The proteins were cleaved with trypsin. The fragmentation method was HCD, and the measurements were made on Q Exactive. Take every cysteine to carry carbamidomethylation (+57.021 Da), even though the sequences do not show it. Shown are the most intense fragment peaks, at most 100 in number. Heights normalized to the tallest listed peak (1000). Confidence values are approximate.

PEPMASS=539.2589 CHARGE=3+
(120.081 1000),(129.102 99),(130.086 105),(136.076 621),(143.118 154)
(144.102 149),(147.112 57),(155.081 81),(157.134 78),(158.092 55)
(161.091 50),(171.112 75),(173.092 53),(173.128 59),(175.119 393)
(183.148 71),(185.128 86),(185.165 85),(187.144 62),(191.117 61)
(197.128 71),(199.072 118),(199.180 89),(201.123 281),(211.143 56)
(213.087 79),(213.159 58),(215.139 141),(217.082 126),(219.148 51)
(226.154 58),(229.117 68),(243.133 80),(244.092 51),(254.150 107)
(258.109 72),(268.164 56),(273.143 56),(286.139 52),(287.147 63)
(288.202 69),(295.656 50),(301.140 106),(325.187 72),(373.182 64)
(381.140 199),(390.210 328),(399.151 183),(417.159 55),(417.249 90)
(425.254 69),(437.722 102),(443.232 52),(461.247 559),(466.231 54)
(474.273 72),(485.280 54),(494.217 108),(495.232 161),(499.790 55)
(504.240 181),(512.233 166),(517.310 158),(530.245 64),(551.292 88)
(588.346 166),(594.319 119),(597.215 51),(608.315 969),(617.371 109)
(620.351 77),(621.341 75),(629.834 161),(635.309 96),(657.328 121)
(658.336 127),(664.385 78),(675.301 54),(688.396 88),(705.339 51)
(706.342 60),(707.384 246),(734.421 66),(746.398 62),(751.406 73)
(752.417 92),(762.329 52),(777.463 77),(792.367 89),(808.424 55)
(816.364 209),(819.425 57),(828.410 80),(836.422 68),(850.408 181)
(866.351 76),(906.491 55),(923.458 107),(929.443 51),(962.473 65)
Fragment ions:
120.081  imm(F)
608.315  y_5
136.076  imm(Y)
461.247  y_4
175.119  y_1
390.210  y_3
201.123  int. EV-CO
707.384  y_6
399.151  b_4-H2O
512.233  b_5-H2O
215.139  int. TI
217.082  a_2
923.458  y_8
155.081  int. AT-H2O
197.128  int. TI-H2O
229.117  int. EV
836.422  y_7
373.182  y_3-NH3
530.245  b_5
187.144  int. TI-CO
417.159  b_4
158.092  y_1-NH3
675.301  b_6-H2O
173.092  int. AT
443.232  y_4-H2O
762.329  b_7-H2O
295.656  y_5-H2O^2
First choice: EDATIYSEVFATNR
Assignment confidence: 0.99
Elemental formula: C70H106N18O26; Calculated monoisotopic mass: 1614.7526 Da; Precursor error: +1.4 ppm; Explained intensity: 48%; Bond coverage: 9 of 13; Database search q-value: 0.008